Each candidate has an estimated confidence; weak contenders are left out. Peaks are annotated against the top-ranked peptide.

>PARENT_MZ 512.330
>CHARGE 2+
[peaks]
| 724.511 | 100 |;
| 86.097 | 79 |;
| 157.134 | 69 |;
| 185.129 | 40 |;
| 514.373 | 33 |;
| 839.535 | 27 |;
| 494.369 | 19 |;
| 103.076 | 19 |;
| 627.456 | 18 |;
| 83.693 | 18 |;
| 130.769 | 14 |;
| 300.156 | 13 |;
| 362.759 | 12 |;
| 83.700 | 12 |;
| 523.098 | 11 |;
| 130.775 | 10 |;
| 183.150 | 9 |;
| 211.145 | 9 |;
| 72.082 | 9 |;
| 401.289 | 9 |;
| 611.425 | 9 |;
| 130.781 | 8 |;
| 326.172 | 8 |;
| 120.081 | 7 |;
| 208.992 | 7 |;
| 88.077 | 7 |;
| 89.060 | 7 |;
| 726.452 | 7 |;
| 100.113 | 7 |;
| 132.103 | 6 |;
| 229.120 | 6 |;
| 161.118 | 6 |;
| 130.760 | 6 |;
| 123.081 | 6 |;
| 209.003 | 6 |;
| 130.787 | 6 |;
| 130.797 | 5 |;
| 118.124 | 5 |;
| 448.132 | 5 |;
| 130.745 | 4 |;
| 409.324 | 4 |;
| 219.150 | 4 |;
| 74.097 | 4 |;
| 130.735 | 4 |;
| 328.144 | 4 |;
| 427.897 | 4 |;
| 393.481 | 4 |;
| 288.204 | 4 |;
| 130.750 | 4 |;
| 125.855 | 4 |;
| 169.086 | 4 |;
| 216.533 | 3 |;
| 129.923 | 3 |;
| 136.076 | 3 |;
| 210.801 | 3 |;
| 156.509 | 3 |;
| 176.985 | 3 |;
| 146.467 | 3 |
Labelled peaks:
imm(L/I): 86.097
y1: 132.103
a2: 157.134
internal LP-CO: 183.150
b2: 185.129
internal LP: 211.145
internal LD: 229.120
y2: 288.204
b3: 300.156
internal DLP: 326.172
y6^2: 362.759
y3: 401.289
y4: 514.373
y5: 611.425
y6: 724.511
y7: 839.535
Sequences that fit:
1. ALDLPLLRI - 0.99
Mods: none
Calculated mass: 1022.6488 Da
Intensity explained: 60%
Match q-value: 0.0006
Protein: WASH complex subunit 5 (WASHC5, Q12768)
Organism: Homo sapiens
Observed mass: 1022.645 Da

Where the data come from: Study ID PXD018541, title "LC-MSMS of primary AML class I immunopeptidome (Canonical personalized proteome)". The sample originates from Homo sapiens. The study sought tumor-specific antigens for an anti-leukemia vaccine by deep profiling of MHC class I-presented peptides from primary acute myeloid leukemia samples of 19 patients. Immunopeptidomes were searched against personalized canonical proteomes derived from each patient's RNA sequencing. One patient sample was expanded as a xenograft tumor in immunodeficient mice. A protease was not used on the sample before the peptides were measured. Instrument of acquisition: Q Exactive HF.